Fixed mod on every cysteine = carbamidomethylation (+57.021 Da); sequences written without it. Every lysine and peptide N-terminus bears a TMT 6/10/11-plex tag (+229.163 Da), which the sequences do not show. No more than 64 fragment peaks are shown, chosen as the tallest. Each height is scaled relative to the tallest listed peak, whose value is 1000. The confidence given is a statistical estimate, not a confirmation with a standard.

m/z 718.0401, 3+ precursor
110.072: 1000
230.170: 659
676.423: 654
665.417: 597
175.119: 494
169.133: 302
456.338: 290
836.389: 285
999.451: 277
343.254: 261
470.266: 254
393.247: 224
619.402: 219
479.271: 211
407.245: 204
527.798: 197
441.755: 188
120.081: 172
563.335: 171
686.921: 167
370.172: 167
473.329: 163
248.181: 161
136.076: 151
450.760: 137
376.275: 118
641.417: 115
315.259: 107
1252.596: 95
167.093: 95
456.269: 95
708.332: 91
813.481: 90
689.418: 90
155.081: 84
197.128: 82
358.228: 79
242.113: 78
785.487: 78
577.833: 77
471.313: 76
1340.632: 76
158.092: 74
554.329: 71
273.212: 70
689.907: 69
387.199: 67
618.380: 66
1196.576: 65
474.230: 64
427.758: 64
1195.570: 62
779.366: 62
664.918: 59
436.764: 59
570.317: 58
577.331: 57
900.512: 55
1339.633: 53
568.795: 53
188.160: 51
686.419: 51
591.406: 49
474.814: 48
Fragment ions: y1 175.119; y3 387.199; y4 474.230; y6 708.332; y7 779.366; y8 836.389; y9 999.451; y11 1195.570; y12 1252.596; y13 1339.633; b1 343.254; b2 456.338; b3 619.402; b4 676.423; b5 813.481; b5++ 407.245; b6 900.512; b6++ 450.760; b7++ 479.271; b8++ 527.798; b9++ 577.331; y1-NH3 158.092; y3-NH3 370.172; b6-H2O++ 441.755; b7-H2O++ 470.266; a1 315.259; a3 591.406; a5 785.487; internal GP 155.081; internal PV-CO 169.133; internal PV 197.128; internal SGP 242.113; Imm-H 110.072; Imm-F 120.081; Imm-Y 136.076; tag ion 230.170; b9++ iso1 577.833; y11 iso1 1196.576; y13 iso1 1340.632
Top hit: ILYGHSGPVYGASFSPDR
ID confidence: 99%
Modifications: only the fixed ones; Chemical formula: C96[13C]4H147N24[15N]O28; Precursor mass error: +1.5 ppm; Matched intensity: 73%; Cleavages seen: 15 of 17; Source protein: Transcription initiation factor TFIID subunit 5 (Taf5, Q8C092); Location: 539-556; Measured neutral mass: 2151.098 Da

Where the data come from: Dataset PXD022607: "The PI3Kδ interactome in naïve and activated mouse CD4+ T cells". Origin (species): Mus musculus. Proteolytic enzyme: trypsin. Measured on Q Exactive Plus (HCD).